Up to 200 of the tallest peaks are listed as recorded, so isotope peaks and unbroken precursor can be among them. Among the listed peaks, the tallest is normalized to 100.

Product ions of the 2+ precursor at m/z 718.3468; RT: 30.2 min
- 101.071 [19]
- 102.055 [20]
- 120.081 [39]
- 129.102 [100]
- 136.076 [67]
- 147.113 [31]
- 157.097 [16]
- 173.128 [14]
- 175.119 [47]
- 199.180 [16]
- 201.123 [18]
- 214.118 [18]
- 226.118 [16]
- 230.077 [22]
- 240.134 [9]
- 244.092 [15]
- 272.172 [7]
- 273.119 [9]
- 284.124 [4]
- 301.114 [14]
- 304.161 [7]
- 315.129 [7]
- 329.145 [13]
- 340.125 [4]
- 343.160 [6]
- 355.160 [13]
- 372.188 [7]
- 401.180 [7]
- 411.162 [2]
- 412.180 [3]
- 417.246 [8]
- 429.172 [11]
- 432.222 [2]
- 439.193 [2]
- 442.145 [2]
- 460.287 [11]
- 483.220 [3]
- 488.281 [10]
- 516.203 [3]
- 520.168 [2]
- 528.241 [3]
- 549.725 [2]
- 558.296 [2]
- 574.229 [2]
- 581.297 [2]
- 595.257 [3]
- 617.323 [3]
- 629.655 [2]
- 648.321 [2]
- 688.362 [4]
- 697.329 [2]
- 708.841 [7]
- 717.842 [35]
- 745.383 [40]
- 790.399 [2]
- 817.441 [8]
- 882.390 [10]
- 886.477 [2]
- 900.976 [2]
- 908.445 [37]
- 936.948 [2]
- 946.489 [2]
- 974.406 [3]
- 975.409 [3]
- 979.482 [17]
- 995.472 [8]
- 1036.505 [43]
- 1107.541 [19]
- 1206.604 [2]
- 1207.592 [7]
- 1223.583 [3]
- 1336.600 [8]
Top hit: VGGN[Deamidated]AGAYGAEALER
How sure: very strong, 99%
Mods: deamidation on N4
Calculated monoisotopic mass: 1434.6739 Da
Explained intensity: 59%
Bond coverage: 14 of 14
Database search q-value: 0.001
Precursor neutral mass: 1434.679 Da
Residues the ladder does not order: none
Ion assignments:
129.102  a2
136.076  imm(Y)
175.119  y1
1036.505  y10
745.383  y7
908.445  y8
230.077  int. GGN[Deamidated]
102.055  imm(E)
1107.541  y11
214.118  b3
979.482  y9
157.097  b2
244.092  int. GN[Deamidated]A
301.114  int. GGN[Deamidated]A
329.145  b4
488.281  y4
1336.600  y14
417.246  y3
315.129  int. N[Deamidated]AGA
304.161  y2
688.362  y6
617.323  y5
528.241  b7
439.193  b6-H2O

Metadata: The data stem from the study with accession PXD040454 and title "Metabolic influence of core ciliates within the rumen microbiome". The analysed material came from Capra hircus. Sample details: material: rumen fluid. Peptides were produced with trypsin as the protease. MS instrument: Q Exactive HF.